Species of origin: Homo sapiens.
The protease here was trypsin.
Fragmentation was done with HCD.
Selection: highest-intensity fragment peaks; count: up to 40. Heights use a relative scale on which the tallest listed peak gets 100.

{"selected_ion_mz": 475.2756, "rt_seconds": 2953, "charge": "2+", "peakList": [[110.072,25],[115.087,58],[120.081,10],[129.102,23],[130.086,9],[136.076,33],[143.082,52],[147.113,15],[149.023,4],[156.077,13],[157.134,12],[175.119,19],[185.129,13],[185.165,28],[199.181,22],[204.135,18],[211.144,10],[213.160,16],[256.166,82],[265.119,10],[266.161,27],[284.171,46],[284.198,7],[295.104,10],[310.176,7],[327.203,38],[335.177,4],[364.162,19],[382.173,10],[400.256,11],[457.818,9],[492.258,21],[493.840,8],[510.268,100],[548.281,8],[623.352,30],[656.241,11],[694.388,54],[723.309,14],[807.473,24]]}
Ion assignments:
m/z 510.268: y4
m/z 256.166: b2
m/z 115.087: a1
m/z 694.388: y6
m/z 143.082: b1
m/z 284.171: y2
m/z 327.203: b3
m/z 623.352: y5
m/z 266.161: y2-H2O
m/z 110.072: Imm-H
m/z 807.473: y7
m/z 129.102: y1-H2O
m/z 492.258: y4-H2O
m/z 364.162: int PEH
m/z 147.113: y1
m/z 185.129: int LA
m/z 157.134: int LA-CO
m/z 211.144: int LP
m/z 130.086: y1-NH3
Matches: {"(+43.01)-VLALPEHK": 0.99}
PTMs: carbamylation on the N-terminus; Bond coverage: 6 of 7